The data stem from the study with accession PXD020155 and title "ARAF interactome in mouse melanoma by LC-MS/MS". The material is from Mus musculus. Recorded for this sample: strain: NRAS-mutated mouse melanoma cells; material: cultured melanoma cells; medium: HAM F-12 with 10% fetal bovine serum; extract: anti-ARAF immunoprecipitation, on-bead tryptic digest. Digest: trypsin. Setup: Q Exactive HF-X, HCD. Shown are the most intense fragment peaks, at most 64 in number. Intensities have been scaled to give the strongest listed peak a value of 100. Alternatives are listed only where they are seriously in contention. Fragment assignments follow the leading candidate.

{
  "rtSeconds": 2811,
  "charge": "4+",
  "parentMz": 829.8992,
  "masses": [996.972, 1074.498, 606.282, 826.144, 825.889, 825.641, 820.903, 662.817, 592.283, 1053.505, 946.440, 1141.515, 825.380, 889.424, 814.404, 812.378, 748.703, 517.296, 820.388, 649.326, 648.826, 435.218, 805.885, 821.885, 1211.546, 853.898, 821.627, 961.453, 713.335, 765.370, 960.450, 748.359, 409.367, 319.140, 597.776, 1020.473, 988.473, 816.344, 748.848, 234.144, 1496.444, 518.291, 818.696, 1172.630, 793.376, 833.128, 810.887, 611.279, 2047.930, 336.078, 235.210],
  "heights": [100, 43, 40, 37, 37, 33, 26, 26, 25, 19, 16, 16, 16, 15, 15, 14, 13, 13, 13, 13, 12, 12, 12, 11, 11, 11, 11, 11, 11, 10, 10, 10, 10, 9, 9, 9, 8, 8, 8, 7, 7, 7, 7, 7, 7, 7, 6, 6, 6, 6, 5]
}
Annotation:
234.14 y2
435.22 y5
597.78 b10-NH3^2+
606.28 b10^2+
662.82 b11^2+
713.34 b12^2+
748.36 y22^3+
805.89 b14^2+
825.38 p-H2O^4+
825.64 p-NH3^4+
825.89 p-NH3^4+ isotope
826.14 p-NH3^4+ 2nd isotope
853.90 y17^2+
889.42 y18^2+
946.44 y19^2+
960.45 b8
961.45 b26^3+
988.47 y20-NH3^2+
996.97 y20^2+
1020.47 y12
1053.51 y21^2+
1074.50 b9
1211.55 b10
Hits:
1) SSGRVYYFNHITNASQWERPSGGSTVGGSSK, highly likely
Modified residues: none | Chemical formula: C143H214N44O48 | Theoretical neutral mass: 3315.5657 Da | Bonds covered: 10 of 30 | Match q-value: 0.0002 | Neutral mass: 3315.568 Da | Order taken from the database: S1-F8, S15-R19, P20-V26, G27-S29, S30-K31